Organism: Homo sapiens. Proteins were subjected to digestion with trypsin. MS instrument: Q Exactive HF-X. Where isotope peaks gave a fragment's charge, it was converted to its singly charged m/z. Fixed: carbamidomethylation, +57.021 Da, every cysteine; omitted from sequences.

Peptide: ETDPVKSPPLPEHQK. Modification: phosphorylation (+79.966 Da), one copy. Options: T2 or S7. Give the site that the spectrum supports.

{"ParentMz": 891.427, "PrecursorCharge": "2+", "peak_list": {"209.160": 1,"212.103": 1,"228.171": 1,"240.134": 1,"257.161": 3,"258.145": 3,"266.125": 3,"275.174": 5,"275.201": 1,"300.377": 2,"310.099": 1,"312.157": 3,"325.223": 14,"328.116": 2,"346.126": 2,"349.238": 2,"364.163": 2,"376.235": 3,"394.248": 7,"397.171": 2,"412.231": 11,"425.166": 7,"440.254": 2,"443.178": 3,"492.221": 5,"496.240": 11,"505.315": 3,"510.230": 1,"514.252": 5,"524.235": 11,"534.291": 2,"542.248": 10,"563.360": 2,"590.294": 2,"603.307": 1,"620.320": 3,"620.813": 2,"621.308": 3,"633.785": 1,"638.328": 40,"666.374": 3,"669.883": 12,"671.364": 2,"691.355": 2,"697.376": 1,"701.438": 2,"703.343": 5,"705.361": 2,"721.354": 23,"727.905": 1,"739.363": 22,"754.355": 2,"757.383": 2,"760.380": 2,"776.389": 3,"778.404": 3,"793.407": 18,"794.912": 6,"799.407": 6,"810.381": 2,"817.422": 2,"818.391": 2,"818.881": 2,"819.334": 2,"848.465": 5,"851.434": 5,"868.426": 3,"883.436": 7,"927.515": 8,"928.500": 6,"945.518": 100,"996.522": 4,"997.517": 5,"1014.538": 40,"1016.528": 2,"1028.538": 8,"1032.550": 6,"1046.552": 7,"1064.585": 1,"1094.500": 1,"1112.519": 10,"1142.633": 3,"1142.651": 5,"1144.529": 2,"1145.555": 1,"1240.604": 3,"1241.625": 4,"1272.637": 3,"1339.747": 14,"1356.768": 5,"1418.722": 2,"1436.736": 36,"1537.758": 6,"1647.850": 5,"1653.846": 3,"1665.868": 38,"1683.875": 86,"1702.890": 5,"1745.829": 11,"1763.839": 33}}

The site of modification is S7; the peptide is ETDPVKS[Phospho]PPLPEHQK. The evidence from b5 at 542.248, y9 at 1112.519 and y12 at 1436.736 fits S7 and not T2.

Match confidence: 99%
Ions assigned: 945.518 (y8), 1014.538 (y9-H3PO4), 638.328 (y5), 1436.736 (y12), 739.363 (b7-H3PO4), 325.223 (int PVK), 669.883 (y12-H3PO4 2+), 412.231 (y3), 524.235 (b5-H2O), 1112.519 (y9), 542.248 (b5), 927.515 (y8-H2O), 1046.552 (b10-H3PO4), 425.166 (b4-H2O), 928.500 (y8-NH3), 1537.758 (b14-H3PO4), 848.465 (y7), 514.252 (a5), 275.174 (y2), 492.221 (int PVKS[Phospho]), 1142.633 (y10-H3PO4), 621.308 (y5-NH3), 312.157 (int DPV), 258.145 (y2-NH3), 1240.604 (y10), 443.178 (b4), 266.125 (int HQ), 620.320 (y5-H2O), 776.389 (y13 2+), 257.161 (y2-H2O), 1418.722 (y12-H2O), 819.334 (b7-H2O), 346.126 (b3), 534.291 (int PPLPE), 620.813 (y10 2+), 328.116 (b3-H2O), 754.355 (b13 2+), 364.163 (int PEH), 818.391 (y14-NH3 2+), 705.361 (b13-H3PO4 2+), 1144.529 (b10), 440.254 (int DPVK), 1094.500 (y9-H2O), 228.171 (int VK)